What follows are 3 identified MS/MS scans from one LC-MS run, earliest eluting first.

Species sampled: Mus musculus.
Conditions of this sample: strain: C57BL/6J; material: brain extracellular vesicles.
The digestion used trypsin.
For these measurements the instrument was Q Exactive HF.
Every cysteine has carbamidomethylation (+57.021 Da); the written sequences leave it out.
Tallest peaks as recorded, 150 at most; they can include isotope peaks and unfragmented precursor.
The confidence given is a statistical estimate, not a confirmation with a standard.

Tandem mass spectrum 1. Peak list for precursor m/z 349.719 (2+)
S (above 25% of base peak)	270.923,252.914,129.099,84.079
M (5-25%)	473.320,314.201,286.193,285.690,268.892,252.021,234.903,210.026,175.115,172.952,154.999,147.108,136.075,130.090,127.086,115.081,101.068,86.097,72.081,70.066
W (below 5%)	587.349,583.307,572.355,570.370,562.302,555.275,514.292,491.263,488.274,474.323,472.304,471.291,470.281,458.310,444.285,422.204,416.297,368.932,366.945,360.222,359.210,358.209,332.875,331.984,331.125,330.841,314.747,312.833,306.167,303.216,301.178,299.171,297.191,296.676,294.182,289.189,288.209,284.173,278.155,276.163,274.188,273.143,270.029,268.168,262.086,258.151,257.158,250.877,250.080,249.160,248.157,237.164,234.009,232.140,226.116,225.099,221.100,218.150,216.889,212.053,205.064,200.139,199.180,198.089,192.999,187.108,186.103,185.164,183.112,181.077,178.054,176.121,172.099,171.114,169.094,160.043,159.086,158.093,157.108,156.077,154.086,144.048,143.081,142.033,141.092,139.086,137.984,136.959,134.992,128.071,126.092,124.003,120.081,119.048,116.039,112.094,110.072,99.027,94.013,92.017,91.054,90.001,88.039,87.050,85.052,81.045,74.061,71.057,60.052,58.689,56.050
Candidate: AGPGLKR - highly likely, 95%
Chemical formula: C30H55N11O8
Explained intensity: 15%
Cleavages seen: 5 of 6
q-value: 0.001
Neutral mass: 697.423 Da
Peak labels:
303.22: y2
416.30: y3
473.32: y4
237.16: y4 2+
570.37: y5
285.69: y5 2+
314.20: y6 2+
226.12: b3
157.11: y1-H2O
158.09: y1-NH3
70.07: imm. P
86.10: imm. L/I
286.19: y5 2+ isotope
474.32: y4 isotope

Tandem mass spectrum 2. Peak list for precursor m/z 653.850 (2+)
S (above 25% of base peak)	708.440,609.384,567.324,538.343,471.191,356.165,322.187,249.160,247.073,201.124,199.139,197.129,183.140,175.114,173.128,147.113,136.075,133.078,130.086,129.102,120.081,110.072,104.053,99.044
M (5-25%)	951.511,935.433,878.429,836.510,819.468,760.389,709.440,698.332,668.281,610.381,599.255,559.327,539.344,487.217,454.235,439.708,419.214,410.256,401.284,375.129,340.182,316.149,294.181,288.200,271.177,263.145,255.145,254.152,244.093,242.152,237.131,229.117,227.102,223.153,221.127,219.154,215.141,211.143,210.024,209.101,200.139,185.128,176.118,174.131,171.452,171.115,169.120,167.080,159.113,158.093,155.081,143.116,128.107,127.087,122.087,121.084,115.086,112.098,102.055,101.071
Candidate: (-17.03)-QLMDQVAHILR - almost certain, 99%
Chemical formula: C57H95N17O16S
Explained intensity: 29%
Cleavages seen: 7 of 10
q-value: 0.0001
Neutral mass: 1305.685 Da
Peak labels:
288.20: y2
401.28: y3
538.34: y4
609.38: y5
708.44: y6
836.51: y7
356.17: b3
471.19: b4
599.26: b5
158.09: y1-NH3
271.18: y2-NH3
819.47: y7-NH3
197.13: a2
322.19: int AHI
101.07: imm. Q
104.05: imm. M
110.07: imm. H
539.34: y4 isotope
610.38: y5 isotope
709.44: y6 isotope

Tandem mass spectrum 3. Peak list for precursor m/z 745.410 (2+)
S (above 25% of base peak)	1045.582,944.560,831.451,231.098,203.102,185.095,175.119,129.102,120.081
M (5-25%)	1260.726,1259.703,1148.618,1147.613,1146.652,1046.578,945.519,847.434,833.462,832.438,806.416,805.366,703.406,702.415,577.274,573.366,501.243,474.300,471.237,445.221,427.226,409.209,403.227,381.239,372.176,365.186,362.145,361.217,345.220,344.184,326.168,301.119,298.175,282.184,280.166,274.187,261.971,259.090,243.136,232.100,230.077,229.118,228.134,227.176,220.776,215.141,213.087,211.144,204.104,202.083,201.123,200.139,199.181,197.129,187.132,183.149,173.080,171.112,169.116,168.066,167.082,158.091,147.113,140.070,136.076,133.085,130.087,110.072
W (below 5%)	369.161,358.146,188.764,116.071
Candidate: TELTTLEEVLSVR - almost certain, 99%
Chemical formula: C64H112N16O24
Explained intensity: 45%
Cleavages seen: 10 of 12
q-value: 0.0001
Neutral mass: 1488.805 Da
Peak labels:
175.12: y1
274.19: y2
361.22: y3
474.30: y4
573.37: y5
702.42: y6
831.45: y7
1045.58: y9
1146.65: y10
1259.70: y11
231.10: b2
344.18: b3
445.22: b4
158.09: y1-NH3
213.09: b2-H2O
326.17: b3-H2O
427.23: b4-H2O
203.10: a2
201.12: int LS
229.12: int EV
259.09: int EE
372.18: int LEE
204.10: a2 isotope
232.10: b2 isotope
1046.58: y9 isotope